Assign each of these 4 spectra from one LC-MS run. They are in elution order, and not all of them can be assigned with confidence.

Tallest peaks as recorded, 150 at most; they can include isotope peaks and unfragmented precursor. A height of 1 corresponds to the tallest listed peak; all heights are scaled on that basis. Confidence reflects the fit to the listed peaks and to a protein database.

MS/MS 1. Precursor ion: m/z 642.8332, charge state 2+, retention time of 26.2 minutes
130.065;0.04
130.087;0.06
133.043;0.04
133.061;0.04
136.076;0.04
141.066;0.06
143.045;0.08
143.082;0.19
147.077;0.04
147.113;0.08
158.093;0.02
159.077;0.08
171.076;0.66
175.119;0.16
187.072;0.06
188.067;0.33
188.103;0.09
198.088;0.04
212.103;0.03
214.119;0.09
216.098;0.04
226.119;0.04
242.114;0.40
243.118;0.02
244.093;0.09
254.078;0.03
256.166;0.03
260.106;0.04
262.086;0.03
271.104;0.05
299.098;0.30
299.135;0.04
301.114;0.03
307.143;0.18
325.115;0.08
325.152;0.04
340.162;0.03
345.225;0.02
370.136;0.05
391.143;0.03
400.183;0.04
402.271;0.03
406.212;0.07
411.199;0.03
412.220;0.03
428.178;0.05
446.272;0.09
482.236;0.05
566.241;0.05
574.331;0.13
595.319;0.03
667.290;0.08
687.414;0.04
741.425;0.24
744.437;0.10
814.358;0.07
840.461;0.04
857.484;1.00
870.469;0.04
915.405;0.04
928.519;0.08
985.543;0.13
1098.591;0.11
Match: no confident match

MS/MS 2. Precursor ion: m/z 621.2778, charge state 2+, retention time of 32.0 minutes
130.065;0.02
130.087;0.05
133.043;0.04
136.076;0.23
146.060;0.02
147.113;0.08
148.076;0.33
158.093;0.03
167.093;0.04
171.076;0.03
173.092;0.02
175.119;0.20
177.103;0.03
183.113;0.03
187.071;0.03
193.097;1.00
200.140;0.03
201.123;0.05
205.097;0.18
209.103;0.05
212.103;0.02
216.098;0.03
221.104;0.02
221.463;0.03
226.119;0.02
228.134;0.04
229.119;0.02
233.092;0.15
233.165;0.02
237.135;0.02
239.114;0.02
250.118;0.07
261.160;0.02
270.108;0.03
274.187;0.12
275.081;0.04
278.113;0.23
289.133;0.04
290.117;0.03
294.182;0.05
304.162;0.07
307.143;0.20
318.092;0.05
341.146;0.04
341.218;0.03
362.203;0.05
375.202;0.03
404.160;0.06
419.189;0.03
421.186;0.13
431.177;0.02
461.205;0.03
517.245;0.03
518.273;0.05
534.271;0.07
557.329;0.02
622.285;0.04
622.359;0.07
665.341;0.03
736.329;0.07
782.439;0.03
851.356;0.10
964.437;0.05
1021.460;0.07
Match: FLTMNSEDER
Probability correct: 0.50
Labelled peaks: 158.093 y1-17, 175.119 y1, 233.165 a2, 261.160 b2, 304.162 y2, 362.203 b3, 419.189 y3

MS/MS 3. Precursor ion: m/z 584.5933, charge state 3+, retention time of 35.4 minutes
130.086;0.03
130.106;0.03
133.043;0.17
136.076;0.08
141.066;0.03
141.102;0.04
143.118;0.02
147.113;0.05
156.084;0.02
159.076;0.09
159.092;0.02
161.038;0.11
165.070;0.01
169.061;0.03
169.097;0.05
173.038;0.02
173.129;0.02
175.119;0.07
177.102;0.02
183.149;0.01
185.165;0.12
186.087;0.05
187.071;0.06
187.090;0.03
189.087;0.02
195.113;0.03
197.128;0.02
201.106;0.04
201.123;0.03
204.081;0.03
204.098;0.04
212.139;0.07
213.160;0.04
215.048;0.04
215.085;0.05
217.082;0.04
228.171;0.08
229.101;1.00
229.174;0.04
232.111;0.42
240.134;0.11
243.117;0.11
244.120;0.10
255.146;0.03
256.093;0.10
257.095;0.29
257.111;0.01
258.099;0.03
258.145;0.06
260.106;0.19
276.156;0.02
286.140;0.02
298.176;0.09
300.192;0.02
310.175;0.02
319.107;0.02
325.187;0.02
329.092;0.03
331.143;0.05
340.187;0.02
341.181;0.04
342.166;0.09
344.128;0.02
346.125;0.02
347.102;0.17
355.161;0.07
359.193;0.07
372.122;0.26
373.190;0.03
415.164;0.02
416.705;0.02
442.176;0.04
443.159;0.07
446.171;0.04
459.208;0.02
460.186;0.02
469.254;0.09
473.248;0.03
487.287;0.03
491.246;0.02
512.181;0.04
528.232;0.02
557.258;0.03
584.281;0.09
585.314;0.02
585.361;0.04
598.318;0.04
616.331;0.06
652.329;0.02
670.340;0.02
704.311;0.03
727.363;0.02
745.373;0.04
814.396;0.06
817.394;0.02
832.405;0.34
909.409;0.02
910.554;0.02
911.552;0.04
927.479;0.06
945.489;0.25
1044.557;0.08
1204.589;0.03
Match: no reliable match

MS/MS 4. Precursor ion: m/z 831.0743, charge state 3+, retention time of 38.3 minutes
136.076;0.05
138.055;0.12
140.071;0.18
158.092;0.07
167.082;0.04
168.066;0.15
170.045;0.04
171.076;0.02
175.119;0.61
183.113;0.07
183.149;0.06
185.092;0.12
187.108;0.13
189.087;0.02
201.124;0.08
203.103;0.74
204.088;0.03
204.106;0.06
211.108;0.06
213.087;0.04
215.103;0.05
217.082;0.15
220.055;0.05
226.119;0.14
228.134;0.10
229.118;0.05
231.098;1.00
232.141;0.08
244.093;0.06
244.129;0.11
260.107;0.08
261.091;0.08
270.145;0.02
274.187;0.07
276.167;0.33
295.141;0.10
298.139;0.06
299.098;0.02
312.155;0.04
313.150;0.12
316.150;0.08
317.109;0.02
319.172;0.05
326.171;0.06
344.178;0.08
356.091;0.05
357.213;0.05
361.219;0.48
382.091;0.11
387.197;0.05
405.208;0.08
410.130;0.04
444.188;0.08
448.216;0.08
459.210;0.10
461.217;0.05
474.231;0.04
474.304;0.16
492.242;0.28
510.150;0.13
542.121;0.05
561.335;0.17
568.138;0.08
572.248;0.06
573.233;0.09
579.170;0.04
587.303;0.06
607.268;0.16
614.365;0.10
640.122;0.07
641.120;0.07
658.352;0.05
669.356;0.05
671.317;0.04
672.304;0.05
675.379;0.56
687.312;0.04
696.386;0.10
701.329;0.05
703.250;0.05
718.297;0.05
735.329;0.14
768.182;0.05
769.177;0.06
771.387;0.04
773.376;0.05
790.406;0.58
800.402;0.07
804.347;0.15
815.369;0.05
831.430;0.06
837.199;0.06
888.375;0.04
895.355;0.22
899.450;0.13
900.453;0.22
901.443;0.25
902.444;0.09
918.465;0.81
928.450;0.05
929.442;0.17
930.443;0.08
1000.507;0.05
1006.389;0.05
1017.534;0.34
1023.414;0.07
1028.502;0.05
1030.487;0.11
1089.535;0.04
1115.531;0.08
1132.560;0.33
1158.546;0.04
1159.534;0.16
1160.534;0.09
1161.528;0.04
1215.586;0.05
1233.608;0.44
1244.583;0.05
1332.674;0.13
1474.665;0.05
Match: unassigned
Part of the spectrum fits: TEIDKPSQMQVTDVQDNSISVR (3+), giving 175.119 y1, 231.098 b2, 274.187 y2, 361.219 y3, 459.210 b4, 474.304 y4, 561.335 y5, 587.303 b5, 675.379 y6, 771.387 b7, 790.406 y7, 899.450 b8, 918.465 y8, 1017.534 y9, 1030.487 b9, 1132.560 y10, 1158.546 b10, 1233.608 y11, 1332.674 y12

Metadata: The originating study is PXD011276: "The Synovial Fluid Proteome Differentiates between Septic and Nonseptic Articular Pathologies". Source organism: Equus caballus. Sample details: material: synovial fluid; health: osteochondrosis; extract: ProteoMiner low-abundance protein enrichment, on-bead tryptic digest. Proteolysis: trypsin. The experiment used Q Exactive as its mass spectrometer.